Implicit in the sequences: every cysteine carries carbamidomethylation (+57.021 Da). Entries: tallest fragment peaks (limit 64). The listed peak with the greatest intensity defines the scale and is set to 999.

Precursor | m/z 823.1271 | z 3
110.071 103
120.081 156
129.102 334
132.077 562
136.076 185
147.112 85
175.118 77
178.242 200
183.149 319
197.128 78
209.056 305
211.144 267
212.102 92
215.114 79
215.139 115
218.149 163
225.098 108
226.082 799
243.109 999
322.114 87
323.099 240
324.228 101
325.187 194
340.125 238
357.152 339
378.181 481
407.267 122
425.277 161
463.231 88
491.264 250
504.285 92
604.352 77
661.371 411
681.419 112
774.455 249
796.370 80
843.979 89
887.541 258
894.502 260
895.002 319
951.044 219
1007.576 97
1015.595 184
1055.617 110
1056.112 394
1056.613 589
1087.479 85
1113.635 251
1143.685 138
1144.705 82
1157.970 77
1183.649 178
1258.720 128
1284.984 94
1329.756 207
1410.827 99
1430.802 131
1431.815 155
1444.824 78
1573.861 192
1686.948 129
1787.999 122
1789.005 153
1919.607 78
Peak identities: 147.11: y1; 218.15: y2; 378.18: y3; 491.26: y4; 604.35: y5; 661.37: y6; 774.46: y7; 887.54: y8; 1015.60: y9; 1143.69: y10; 1258.72: y11; 1329.76: y12; 1430.80: y13; 1573.86: y14; 1686.95: y15; 843.98: y15 2+; 1788.00: y16; 951.04: y17 2+; 1007.58: y18 2+; 1056.11: y19 2+; 243.11: b2; 357.15: b3; 894.50: b8; 129.10: y1-H2O; 225.10: b2-H2O; 226.08: b2-NH3; 340.13: b3-NH3; 895.00: b16-H2O 2+; 215.11: a2; 183.15: internal PI-CO; 197.13: internal IT-H2O; 211.14: internal PI; 212.10: internal NP; 215.14: internal IT; 324.23: internal PII; 325.19: internal NPI; 425.28: internal PIIT; 681.42: internal PIITLE[Methyl]; 1056.61: y19 2+ iso1; 1431.82: y13 iso1; 1789.01: y16 iso1
Possible peptides:
#1 NQNPIITLE[Methyl]TADKQLLGLICAK | good
Theoretical neutral mass: 2466.3516 Da | Mass error: +3.2 ppm | Cleavages seen: 20 of 21 | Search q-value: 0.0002 | Protein match: Large ribosomal subunit protein uL6 (rplF, A0A2A6EDS4) | Residues: 134-155 | Organism: Prevotella intermedia | Order not fixed by the main ion series: N1-Q2

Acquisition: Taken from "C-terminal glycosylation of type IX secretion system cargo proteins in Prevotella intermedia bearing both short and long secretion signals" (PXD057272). Taxonomy: Prevotella intermedia ATCC 25611 = DSM 20706. Conditions of this sample: strain: ATCC 25611; medium: brain-heart infusion and tryptic soy broth with hemin, vitamin K and cysteine; time: 24 h growth. The peptides come from proteins digested with trypsin. The data come from Orbitrap Fusion Lumos.